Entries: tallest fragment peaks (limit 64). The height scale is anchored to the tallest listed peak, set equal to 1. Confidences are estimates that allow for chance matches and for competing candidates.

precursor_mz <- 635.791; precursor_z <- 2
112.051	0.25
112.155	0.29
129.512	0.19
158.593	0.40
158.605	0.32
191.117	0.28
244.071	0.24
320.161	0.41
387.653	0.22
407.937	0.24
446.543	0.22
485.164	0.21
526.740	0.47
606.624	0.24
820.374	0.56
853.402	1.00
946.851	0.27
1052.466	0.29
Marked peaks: 820.374 y7; 1052.466 y9 +TM; 526.740 y9²⁺; 320.161 b3 +FAT; 191.117 a2
Match: FATMSDEDKAR, 0.90
Modifications: none
Molecular formula: C52H83N15O20S
Theoretical neutral mass: 1269.5660 Da
Matched intensity: 33%
Backbone bonds with an ion: 3 of 10
From protein: Mannonate dehydratase (uxuA, Q8XEG9)
Precursor neutral mass: 1269.567 Da
Residues whose order the peaks leave open: F1-A2, S5-R11

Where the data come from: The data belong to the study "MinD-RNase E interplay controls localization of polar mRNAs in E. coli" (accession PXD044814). Species sampled: Escherichia coli. Experimental condition: strain: chi1488 (minicell-producing); material: minicells (cell poles); extract: anti-GFP pull-down of MS2-GFP-bound RNA, on-bead tryptic digest. Proteins were digested with trypsin. Measurements were performed with Q Exactive Plus as the instrument. These are deconvoluted peaks, so an ion of higher charge, the precursor included, can appear at its 1+ m/z.